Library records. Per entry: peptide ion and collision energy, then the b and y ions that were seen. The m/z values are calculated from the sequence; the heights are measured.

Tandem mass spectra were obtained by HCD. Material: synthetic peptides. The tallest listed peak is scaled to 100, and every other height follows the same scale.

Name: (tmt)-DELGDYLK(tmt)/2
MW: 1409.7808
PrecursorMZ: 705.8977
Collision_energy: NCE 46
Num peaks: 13
345.197 100 b1
376.276 49 y1
474.240 81 b2
489.360 17 y2
587.324 18 b3
644.345 14 b4
652.423 18 y3
759.372 96 b5
767.450 3 y4
824.472 6 y5
922.436 8 b6
937.556 2 y6
1035.520 3 b7

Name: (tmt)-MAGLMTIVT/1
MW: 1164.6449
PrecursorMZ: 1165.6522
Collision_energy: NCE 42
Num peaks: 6
361.211 46 b1
432.248 39 b2
489.269 100 b3
602.353 74 b4
733.394 42 b5
834.442 14 b6

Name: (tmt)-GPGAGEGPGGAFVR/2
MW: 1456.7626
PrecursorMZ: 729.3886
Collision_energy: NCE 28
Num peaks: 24
175.119 79 y1
274.187 7 y2
287.192 78 b1
384.244 3 b2
421.256 5 y3
441.266 11 b3
492.293 2 y4
512.303 31 b4
549.314 4 y5
569.324 12 b5
586.296 39 y13++
698.367 94 b6
703.389 16 y7
755.389 29 b7
760.410 100 y8
889.453 6 y9
909.463 6 b9
946.474 19 y10
966.484 8 b10
1037.521 24 b11
1074.533 6 y12
1171.585 36 y13
1184.590 19 b12
1283.658 20 b13

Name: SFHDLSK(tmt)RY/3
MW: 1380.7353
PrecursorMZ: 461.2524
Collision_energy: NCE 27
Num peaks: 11
182.081 8 y1
235.108 3 b2
372.167 5 b3
391.740 3 y4++
448.282 28 y5++
487.194 3 b4
505.795 62 y6++
522.787 2 b7++
574.325 100 y7++
600.838 4 b8++
647.859 4 y8++

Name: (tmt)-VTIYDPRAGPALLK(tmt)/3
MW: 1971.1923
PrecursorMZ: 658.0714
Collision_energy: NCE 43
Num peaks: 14
329.239 31 b1
376.276 23 y1
430.286 30 b2
489.360 14 y2
527.850 2 y8++
543.370 15 b3
576.377 100 y9++
602.444 7 y3
673.481 3 y4
706.434 7 b4
770.534 5 y5
821.461 31 b5
827.555 6 y6
898.592 7 y7

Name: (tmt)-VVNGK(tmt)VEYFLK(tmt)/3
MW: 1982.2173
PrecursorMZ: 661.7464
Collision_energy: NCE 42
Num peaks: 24
329.239 100 b1
376.276 89 y1
400.249 1 y4++
428.307 41 b2
478.818 30 b5++
489.360 45 y2
528.352 14 b6++
542.350 21 b3
592.874 48 b7++
599.371 9 b4
636.428 33 y3
674.405 27 b8++
721.445 9 y8++
747.940 17 b9++
778.466 15 y9++
799.492 42 y4
804.482 7 b10++
828.000 21 y10++
928.534 22 y5
956.629 3 b5
1027.603 21 y6
1055.698 2 b6
1184.740 3 b7
1347.804 2 b8

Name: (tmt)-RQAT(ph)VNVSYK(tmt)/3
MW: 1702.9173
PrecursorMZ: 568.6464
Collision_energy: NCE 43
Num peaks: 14
193.639 8 b1++
257.669 19 b2++
293.187 17 b3++
313.689 1 y3++
376.276 95 y1
386.271 19 b1
490.250 2 b6++
514.330 4 b2
539.339 61 y2
585.367 7 b3
626.371 100 y3
725.440 27 y4
839.482 14 y5
938.551 4 y6

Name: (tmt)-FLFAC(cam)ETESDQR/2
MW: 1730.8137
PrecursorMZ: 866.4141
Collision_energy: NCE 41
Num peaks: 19
175.119 22 y1
303.178 100 y2
377.239 50 b1
418.204 2 y3
490.323 32 b2
505.237 8 y4
634.279 2 y5
637.391 24 b3
708.428 15 b4
735.327 5 y6
864.369 2 y7
868.459 6 b5
997.501 5 b6
1024.400 2 y8
1095.437 4 y9
1098.549 1 b7
1227.592 1 b8
1242.505 4 y10
1355.590 3 y11

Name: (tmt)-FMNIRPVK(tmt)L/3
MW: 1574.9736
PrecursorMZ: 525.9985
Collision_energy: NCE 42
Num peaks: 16
132.102 5 y1
343.244 6 y4++
377.239 49 b1
421.295 5 y5++
446.257 25 b5++
477.837 5 y6++
489.360 51 y2
508.279 48 b2
534.858 6 y7++
544.318 5 b7++
588.428 18 y3
600.378 17 y8++
622.322 100 b3
685.481 97 y4
735.406 28 b4
1087.628 3 b7

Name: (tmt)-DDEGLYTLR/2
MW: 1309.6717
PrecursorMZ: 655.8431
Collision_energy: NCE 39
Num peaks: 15
175.119 100 y1
288.203 12 y2
345.197 28 b1
389.251 9 y3
460.224 55 b2
552.314 7 y4
589.267 17 b3
646.288 54 b4
665.398 4 y5
722.420 26 y6
759.372 77 b5
851.462 38 y7
922.436 31 b6
966.489 25 y8
1023.483 14 b7

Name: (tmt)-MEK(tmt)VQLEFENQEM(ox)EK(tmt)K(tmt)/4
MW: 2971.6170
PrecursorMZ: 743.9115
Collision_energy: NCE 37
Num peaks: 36
361.211 14 b1
367.270 24 y2++
376.276 42 y1
424.259 27 b3++
431.792 14 y3++
473.793 31 b4++
490.253 18 b2
505.309 6 y4++
537.823 94 b5++
569.831 3 y5++
594.365 34 b6++
633.860 2 y6++
658.886 100 b7++
690.881 4 y7++
732.420 27 b8++
733.534 6 y2
755.403 3 y8++
796.942 53 b9++
828.464 2 y14+++
828.937 3 y9++
847.511 8 b3
853.963 20 b10++
866.457 4 b15+++
871.478 2 y15+++
946.580 7 b4
950.000 2 y11++
982.514 13 b12++
1014.030 1 y12++
1074.638 10 b5
1187.722 3 b6
1266.713 2 y6
1299.182 14 b15++
1306.714 2 y15++
1316.765 7 b7
1463.833 1 b8
1592.876 3 b9